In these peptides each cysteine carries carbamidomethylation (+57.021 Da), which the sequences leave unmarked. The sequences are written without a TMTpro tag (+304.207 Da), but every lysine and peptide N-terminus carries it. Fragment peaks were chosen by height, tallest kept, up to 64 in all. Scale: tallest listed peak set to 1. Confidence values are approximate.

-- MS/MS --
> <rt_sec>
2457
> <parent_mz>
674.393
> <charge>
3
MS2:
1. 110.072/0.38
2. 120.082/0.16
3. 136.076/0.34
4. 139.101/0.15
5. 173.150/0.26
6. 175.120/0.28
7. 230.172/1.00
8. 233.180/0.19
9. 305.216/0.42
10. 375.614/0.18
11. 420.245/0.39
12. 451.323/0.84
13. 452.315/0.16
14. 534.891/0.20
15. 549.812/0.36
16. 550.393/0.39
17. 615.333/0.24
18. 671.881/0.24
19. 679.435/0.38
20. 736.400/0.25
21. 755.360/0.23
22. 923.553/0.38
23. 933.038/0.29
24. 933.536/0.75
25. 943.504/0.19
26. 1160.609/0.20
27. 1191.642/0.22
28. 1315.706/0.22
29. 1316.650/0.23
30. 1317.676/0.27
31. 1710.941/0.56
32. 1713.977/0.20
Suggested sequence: DMKDMLEVK
Certainty: 99%
PTMs: only the fixed ones | Chemical formula: C70[13C]21H156N14[15N]6O25S2 | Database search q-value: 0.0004 | From protein: ERC protein 2 (Erc2, Q6PH08) | Position in protein: 529-537 | Neutral mass: 2020.157 Da
Assignments: tag ion at 305.216, b1 at 420.245, y1 at 451.323, b4²⁺ at 549.812, y2 at 550.393, b5²⁺ at 615.333, b6²⁺ at 671.881, y3 at 679.435, b7²⁺ at 736.400, y5 at 923.553

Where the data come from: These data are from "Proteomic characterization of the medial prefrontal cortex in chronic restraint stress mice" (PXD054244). Sample species: Mus musculus. Recorded for this sample: material: medial prefrontal cortex. The peptides come from proteins digested with trypsin. For these measurements the instrument was Orbitrap Fusion Lumos.